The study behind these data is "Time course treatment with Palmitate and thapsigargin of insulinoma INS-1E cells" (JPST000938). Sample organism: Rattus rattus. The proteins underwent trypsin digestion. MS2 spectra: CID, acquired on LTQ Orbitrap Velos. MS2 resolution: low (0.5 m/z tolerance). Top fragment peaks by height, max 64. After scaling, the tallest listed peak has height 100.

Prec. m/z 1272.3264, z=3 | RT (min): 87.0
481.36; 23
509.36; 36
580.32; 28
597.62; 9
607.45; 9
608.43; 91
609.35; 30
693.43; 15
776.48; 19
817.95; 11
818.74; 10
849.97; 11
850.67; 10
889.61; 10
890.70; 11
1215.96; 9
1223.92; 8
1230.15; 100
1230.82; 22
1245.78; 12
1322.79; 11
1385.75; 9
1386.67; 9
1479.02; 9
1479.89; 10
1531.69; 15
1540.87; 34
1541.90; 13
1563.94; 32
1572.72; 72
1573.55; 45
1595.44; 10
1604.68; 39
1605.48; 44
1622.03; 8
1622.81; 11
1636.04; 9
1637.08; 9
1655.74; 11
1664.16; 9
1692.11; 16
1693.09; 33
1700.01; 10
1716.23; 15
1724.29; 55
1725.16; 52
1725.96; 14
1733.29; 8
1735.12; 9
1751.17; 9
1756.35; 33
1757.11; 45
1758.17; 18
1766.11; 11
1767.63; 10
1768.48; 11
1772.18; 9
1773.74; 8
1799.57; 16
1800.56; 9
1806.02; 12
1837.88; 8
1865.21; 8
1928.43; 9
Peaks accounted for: y5 693.43 | y8 +K(itraq8)LM(ox) 1385.75 | y11^2 +ALE 849.97 | y24^2 1604.68 | b2 +(itraq8)-GF 509.36 | b3 +V 608.43 | b9 1322.79 | b19^2 1215.96 | b24^2 1700.01 | y24-18^2 1595.44 | a2 481.36 | a3 580.32 | b3 13C 609.35 | y8 13C 1386.67
Possible identities: {"(itraq8)-GFVPNM(ox)QVEGVFYVNDALEK(itraq8)LM(ox)FEELR": "90%"}
Mods: an iTRAQ 8-plex tag on the N-terminus, oxidation on M6, an iTRAQ 8-plex tag on K20 and oxidation on M22 | Elemental formula: C159[13C]14H268N40[15N]2O50S2 | Theoretical neutral mass: 3813.9571 Da | Error: +0.1 ppm | Protein match: RNA-splicing ligase RtcB homolog (Rtcb, Q6AYT3) | Protein positions: 25-51 | Observed mass: 3813.957 Da